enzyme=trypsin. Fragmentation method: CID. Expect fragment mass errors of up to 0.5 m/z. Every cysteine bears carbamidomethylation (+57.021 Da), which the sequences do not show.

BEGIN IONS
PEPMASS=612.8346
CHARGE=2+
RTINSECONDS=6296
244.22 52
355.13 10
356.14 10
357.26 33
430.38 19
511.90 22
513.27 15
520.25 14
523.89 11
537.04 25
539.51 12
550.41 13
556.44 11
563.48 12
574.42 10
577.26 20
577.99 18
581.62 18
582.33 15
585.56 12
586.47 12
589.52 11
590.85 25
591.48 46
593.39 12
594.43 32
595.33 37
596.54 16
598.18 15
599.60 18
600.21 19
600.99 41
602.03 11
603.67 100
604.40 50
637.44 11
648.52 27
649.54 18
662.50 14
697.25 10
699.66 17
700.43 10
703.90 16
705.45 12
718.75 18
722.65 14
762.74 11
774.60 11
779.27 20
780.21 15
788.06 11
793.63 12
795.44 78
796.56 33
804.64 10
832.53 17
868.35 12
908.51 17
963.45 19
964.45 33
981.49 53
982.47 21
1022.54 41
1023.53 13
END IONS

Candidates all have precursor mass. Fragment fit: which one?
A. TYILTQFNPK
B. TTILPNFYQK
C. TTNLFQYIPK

Option C. Matches among the b and y ions: 2 for A, 5 for B and 13 for C.

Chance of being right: 99%
Fragment ions: 244.22 is y2+ | 357.26 is y3+ | 520.25 is y4+ | 795.44 is y6+ | 908.51 is y7+ | 1022.54 is y8+ | 511.90 is y8++ | 430.38 is b4+ | 577.26 is b5+ | 705.45 is b6+ | 868.35 is b7+ | 981.49 is b8+ | 963.45 is b8-H2O+ | 964.45 is b8-NH3+ | 603.67 is precursor-H2O++ | 796.56 is y6+ iso1 | 982.47 is b8+ iso1 | 1023.53 is y8+ iso1